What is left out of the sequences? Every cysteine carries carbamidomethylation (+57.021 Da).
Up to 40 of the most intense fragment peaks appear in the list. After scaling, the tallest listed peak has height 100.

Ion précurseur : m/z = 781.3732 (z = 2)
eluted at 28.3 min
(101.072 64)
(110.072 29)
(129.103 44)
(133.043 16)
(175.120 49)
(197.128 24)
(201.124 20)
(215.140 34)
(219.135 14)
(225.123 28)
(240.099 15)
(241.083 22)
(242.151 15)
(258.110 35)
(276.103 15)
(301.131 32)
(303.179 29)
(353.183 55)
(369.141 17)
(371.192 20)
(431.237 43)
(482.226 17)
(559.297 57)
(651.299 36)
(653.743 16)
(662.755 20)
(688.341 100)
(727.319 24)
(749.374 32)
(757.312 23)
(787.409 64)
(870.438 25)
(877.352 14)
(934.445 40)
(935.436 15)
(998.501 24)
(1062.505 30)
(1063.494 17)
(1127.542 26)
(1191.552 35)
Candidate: ELQEQM[+15.9949]VEQQQR
Reliability: 0.95
PTMs: oxidation on M6
Elemental formula: C62H104N20O25S
Calculated mass: 1560.7202 Da
Explained intensity: 70%
Bonds covered: 9 of 11
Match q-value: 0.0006
From protein: Myosin-14 (MYH14, Q7Z406)
Measured neutral mass: 1560.732 Da
Specificity: one end was not made by the enzyme
Matched peaks: 175.12 is y1; 303.18 is y2; 431.24 is y3; 559.30 is y4; 688.34 is y5; 787.41 is y6; 934.45 is y7; 1062.51 is y8; 1191.55 is y9; 371.19 is b3; 998.50 is y8-CH4SO; 1127.54 is y9-CH4SO; 651.30 is y10-H2O++; 225.12 is b2-H2O; 353.18 is b3-H2O; 482.23 is b4-H2O; 215.14 is a2; 749.37 is parent-CH4SO++; 240.10 is internal-QE-H2O; 242.15 is internal-LQ; 258.11 is internal-QE; 276.10 is internal-QM[+15.9949]; 101.07 is imm(Q)

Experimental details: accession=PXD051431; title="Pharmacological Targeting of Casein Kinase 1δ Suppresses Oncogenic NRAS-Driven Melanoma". Sample source (organism): Homo sapiens. Experimental condition: strain: SK-MEL-103; material: cells; treatment: bait: FLAG-S-NRAS Q61R; extract: tandem affinity purification (anti-FLAG then S-protein). Proteolytic enzyme: trypsin. Fragmentation: HCD; instrument: Q Exactive.